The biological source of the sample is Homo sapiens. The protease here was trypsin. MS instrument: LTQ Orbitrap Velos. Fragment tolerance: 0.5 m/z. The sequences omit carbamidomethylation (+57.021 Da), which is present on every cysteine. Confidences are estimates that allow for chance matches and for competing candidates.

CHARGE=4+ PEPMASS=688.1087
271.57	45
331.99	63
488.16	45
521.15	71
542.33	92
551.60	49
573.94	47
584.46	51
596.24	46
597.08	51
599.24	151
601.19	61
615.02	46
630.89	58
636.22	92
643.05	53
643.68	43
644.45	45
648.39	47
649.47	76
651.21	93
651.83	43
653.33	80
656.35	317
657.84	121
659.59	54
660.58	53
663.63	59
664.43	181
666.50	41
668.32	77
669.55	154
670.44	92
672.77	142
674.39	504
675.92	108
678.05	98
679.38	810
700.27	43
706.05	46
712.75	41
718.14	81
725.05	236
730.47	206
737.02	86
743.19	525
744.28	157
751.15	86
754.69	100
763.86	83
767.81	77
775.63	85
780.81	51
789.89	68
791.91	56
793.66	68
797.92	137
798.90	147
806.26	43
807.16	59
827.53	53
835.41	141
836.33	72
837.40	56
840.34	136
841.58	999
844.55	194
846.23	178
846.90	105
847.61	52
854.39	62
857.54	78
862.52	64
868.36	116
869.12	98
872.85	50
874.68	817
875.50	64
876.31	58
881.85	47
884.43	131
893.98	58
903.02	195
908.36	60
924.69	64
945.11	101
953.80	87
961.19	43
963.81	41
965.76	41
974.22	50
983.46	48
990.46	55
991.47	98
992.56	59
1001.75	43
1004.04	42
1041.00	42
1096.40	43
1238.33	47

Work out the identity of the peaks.
542.33: y5, 599.24: y6 +G, 656.35: y7 +G, 743.19: y8 +S, 844.55: y9 +T, 991.47: y10 +F, 725.05: y14²⁺, 846.23: y16²⁺ +NE, 903.02: y17²⁺ +L, 674.39: y19³⁺ +SK, 797.92: y22³⁺ +ELE, 841.58: y23³⁺ +M, 874.68: y24³⁺ +V, 488.16: b4, 601.19: b5 +L, 730.47: b6 +E, 751.15: b13²⁺, 953.80: b16²⁺ +EEF, 636.22: b16³⁺, 1004.04: b17²⁺ +T, 737.02: b20³⁺ +SGG, 678.05: b12-H2O²⁺, 744.28: y8+i, 992.56: y10+i

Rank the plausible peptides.
KVMELESKLNEAKEEFTSGGPLGQK
Estimated confidence: 0.99
Not ruled out: none in contention

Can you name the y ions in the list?
y5, y6, y7, y8, y9, y10, y14, y16, y17, y19, y22, y23 and y24.

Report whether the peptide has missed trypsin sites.
3, C-terminal to K1, K8 and K13.

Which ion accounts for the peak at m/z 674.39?
The m/z 674.39 peak is y19³⁺, meaning the last 19 residues (SKLNEAKEEFTSGGPLGQK), charge 3+.